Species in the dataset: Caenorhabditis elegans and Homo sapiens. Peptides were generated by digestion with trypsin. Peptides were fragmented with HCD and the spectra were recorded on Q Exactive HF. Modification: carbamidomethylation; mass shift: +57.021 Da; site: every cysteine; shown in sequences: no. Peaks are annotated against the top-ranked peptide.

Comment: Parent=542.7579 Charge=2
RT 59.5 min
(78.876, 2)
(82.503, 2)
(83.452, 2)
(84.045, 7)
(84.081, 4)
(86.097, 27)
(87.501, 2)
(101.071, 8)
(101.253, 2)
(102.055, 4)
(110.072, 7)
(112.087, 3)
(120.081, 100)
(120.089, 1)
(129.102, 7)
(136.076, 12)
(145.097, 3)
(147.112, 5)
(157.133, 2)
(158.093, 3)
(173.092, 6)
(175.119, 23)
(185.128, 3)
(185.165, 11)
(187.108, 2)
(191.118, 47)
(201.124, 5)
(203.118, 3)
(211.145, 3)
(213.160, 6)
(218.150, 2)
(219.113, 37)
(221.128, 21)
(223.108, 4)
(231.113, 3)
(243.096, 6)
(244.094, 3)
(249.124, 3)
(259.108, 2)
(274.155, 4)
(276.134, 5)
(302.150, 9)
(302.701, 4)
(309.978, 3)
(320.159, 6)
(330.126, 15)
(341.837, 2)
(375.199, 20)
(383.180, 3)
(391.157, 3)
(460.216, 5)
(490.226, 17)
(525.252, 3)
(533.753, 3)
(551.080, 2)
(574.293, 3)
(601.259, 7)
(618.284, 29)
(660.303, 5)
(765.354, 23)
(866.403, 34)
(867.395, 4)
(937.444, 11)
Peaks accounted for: Imm-F 120.081, a(2) 191.118, b(2) 219.113, y(7) 866.403, y(5) 618.284, y(1) 175.119, y(6) 765.354, internal-TF-CO 221.128, y(3) 375.199, y(4) 490.226, y(8) 937.444, b(3)-H2O 302.150, Imm-Q 101.071, Imm-E-H2O 84.045, y(5)-NH3 601.259, b(3) 320.159, internal-AT 173.092, y(8)-H2O²⁺ 460.216, internal-FQ 276.134, Imm-E 102.055, internal-TF-H2O 231.113, internal-AT-CO 145.097, y(6)²⁺ 383.180, internal-TF 249.124, y(1)-NH3 158.093, precursor-H2O²⁺ 533.753, internal-QD 244.094, Imm-R-NH3 112.087
Suggested sequence: FATFQDAER
Estimated confidence: 99%
Molecular formula: C48H69N13O16
Monoisotopic mass: 1083.4985 Da
Share of listed intensity explained: 72%
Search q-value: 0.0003
Protein: RRM domain-containing protein (sup-46, Q9XVS2)
Protein positions: 426-434
Taxon: Caenorhabditis elegans
Precursor neutral mass: 1083.501 Da
Stretches of unproven order: A7-E8